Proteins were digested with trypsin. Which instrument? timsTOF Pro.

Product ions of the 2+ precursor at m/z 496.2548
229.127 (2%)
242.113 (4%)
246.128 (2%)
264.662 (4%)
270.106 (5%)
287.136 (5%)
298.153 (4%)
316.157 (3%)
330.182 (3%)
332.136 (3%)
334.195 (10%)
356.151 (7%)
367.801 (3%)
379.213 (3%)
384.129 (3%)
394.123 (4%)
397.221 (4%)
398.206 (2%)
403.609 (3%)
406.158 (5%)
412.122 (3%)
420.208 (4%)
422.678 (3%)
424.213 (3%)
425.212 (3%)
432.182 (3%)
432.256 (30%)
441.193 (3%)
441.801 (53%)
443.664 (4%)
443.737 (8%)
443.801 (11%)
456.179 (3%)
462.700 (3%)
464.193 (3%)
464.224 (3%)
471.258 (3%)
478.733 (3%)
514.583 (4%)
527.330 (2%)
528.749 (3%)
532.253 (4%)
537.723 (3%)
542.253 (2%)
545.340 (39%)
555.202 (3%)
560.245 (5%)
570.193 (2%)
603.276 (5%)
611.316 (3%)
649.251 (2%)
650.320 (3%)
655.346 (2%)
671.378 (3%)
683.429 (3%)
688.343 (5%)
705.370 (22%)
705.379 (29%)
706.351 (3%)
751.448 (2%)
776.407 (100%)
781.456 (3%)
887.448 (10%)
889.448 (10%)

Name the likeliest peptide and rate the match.
SQAC(cam)LVSAR, probability 0.99

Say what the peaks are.
y2-NH3: 229.13
y5-NH3++: 264.66
b3-NH3: 270.11
b3: 287.14
y3-NH3: 316.16
y4: 432.26
y5-H2O: 527.33
a5: 532.25
y5: 545.34
b5: 560.25
y6-NH3: 688.34
y6: 705.37
y7: 776.41